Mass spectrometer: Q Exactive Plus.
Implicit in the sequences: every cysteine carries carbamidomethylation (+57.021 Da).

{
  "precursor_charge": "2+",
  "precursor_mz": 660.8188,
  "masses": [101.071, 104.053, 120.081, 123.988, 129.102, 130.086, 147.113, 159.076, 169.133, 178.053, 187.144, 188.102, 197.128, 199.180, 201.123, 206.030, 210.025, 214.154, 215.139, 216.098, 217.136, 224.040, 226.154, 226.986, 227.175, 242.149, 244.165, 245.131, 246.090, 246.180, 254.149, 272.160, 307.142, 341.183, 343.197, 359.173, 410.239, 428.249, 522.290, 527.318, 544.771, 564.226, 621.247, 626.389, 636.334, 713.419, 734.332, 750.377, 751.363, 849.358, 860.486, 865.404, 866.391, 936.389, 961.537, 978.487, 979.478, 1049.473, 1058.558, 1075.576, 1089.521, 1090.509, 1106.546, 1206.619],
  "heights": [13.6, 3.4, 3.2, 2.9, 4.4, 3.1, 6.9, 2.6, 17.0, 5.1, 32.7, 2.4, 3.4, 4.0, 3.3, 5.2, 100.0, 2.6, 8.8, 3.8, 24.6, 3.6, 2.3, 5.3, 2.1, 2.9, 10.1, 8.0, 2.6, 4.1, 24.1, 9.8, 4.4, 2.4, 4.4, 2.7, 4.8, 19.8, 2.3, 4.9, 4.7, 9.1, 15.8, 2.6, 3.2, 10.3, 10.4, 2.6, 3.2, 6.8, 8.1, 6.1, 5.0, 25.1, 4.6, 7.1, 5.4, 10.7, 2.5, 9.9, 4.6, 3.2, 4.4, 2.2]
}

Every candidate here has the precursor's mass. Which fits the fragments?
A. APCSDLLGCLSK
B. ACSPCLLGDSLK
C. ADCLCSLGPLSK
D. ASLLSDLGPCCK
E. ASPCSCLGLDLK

Which one? D, ASLLSDLGPCCK.

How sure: 0.99
Annotation:
  936.389 y8
  254.149 b3-H2O
  621.247 y5
  1049.473 y9
  734.332 y6
  244.165 a3
  272.160 b3
  564.226 y4
  147.113 y1
  849.358 y7
  129.102 y1-H2O
  307.142 y2
  130.086 y1-NH3
  159.076 b2